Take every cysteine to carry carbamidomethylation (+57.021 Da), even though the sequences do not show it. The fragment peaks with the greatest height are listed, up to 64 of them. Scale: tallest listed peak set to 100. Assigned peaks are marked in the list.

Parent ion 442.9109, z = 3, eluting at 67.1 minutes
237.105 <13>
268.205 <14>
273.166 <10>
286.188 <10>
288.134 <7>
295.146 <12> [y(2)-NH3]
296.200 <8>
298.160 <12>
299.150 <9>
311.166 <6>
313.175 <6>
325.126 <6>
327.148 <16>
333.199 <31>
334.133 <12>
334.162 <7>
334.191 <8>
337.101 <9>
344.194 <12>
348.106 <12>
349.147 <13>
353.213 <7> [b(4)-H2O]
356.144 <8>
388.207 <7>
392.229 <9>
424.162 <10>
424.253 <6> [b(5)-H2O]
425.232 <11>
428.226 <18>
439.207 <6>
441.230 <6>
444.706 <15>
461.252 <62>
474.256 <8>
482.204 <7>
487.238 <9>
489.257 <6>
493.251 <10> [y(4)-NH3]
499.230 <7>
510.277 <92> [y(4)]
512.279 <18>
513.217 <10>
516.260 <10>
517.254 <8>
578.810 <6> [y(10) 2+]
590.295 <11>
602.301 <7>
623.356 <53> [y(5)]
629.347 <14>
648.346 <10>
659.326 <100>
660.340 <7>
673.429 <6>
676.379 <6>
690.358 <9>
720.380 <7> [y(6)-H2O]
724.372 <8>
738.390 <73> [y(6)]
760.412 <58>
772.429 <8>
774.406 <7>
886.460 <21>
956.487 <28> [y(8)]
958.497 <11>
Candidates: {"GLSIAFDLPTHR": "90%"}
Modified residues: none
Calculated monoisotopic mass: 1325.7092 Da
Bonds covered: 5 of 11
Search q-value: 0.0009
Measured neutral mass: 1325.711 Da
Order not shown by the fragments: G1-L2, S3-I4, A5-F6, P9-R12

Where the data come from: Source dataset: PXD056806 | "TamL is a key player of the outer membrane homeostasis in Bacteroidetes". The biological material was derived from Flavobacterium johnsoniae. Sample details: medium: CYE medium. The peptides result from digestion with trypsin. The instrument in this experiment was timsTOF Pro.